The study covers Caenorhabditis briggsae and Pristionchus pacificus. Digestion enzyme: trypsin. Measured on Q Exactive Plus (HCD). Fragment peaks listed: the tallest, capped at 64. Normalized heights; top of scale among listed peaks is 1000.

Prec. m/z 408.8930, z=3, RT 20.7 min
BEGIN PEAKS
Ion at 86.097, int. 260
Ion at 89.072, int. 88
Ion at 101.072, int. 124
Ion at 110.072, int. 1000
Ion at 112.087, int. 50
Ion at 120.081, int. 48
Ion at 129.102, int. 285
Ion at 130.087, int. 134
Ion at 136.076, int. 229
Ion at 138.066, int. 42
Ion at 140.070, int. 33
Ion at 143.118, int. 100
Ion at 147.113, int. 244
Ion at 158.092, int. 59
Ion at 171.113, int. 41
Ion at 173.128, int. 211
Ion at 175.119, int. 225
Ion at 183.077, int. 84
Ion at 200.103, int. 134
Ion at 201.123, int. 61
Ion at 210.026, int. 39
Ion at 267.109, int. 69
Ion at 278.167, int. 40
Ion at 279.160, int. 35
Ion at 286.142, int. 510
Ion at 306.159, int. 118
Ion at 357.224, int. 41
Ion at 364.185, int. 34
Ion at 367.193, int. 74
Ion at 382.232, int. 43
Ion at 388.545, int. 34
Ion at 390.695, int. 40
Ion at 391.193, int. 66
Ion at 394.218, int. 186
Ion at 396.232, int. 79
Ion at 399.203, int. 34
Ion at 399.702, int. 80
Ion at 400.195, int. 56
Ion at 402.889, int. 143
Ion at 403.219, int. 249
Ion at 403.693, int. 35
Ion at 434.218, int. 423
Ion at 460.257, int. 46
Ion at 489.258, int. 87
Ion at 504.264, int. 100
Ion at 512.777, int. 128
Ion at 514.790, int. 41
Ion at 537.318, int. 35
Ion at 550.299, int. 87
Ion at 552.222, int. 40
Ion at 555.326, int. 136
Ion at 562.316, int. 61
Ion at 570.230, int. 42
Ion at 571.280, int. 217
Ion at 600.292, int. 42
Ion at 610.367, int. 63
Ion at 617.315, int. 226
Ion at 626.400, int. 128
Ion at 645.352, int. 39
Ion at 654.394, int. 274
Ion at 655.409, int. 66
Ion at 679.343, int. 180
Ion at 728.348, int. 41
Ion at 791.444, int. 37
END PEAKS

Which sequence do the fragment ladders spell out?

Precursor m/z = 408.8930, charge = 3+, neutral mass = 1223.657 Da.

Start at 19.018 (water plus a proton) and follow the y series from the C-terminus:
y1 175.119: +156.101 = R
y2 306.159: +131.040 = M
y3 434.218: +128.059 = Q
y4 571.280: +137.062 = H
End of the y ladder to MH+: 653.38 = a gap, not read here

b series, N-terminal residue first, counted from a proton (1.007):
b2 201.123: +200.116 = possibly L/I + S, or T + V
b3 357.224: +156.101 = R
b5 555.326: +198.102 = possibly P + T
b6 654.394: +99.068 = V
b7 791.444: +137.050 = H
MH+ minus water minus the last b ion: 415.21 = a gap, not read here

Together the steps give [gap 200.116]R[gap 198.102]VHQMR, with each open stretch written as its mass.

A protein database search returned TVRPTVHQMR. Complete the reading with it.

Gap 200.116 -> TV (200.116)
Gap 198.102 -> PT (198.100)
Its calculated mass is 1223.656 Da, and the precursor gives 1223.657.

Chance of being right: 99%
Explained peaks: 101.072 imm Q; 110.072 imm H; 112.087 imm R-NH3; 158.092 y1-NH3; 173.128 a2; 175.119 y1; 201.123 b2; 278.167 b5++; 286.142 y4++; 306.159 y2; 357.224 b3; 396.232 b7++; 402.889 prec-H2O+++; 403.219 prec-NH3+++; 434.218 y3; 460.257 b8++; 504.264 y8-NH3++; 512.777 y8++; 537.318 b5-H2O; 555.326 b5; 562.316 y9++; 571.280 y4; 626.400 a6; 654.394 b6; 791.444 b7